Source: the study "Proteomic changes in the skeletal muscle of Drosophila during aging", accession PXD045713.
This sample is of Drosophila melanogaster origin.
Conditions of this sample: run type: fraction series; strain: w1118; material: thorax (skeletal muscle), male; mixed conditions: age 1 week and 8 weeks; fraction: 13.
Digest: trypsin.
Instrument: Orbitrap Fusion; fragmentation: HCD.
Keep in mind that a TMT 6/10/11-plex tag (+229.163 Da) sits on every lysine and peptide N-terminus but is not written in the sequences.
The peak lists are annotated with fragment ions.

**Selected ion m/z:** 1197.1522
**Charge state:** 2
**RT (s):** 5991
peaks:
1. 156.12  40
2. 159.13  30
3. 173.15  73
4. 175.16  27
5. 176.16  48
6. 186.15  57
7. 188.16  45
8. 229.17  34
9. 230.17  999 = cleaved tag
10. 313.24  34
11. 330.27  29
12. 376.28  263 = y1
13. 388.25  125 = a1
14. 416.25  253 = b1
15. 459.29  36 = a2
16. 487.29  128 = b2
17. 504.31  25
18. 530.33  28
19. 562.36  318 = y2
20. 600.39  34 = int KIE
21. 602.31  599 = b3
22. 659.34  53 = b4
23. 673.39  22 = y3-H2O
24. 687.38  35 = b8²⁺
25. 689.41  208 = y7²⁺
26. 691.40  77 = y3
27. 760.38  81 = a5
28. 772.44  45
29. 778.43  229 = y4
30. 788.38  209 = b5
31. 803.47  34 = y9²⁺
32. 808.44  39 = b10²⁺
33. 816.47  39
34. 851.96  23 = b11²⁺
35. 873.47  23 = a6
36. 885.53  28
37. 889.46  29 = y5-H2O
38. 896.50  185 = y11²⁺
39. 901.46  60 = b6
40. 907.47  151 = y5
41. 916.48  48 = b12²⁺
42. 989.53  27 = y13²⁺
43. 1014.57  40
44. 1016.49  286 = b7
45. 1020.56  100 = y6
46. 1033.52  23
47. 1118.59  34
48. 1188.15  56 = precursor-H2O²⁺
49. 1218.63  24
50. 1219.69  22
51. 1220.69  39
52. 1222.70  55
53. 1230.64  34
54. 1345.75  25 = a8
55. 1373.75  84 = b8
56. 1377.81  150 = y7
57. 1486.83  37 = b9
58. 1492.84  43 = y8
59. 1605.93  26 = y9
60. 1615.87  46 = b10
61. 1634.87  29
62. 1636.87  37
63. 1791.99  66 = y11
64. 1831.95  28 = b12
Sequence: WADGEIDKIESEWK (almost certain)
PTMs: only the fixed ones; Molecular formula: C101[13C]12H172N21[15N]3O32; Share of listed intensity explained: 85%; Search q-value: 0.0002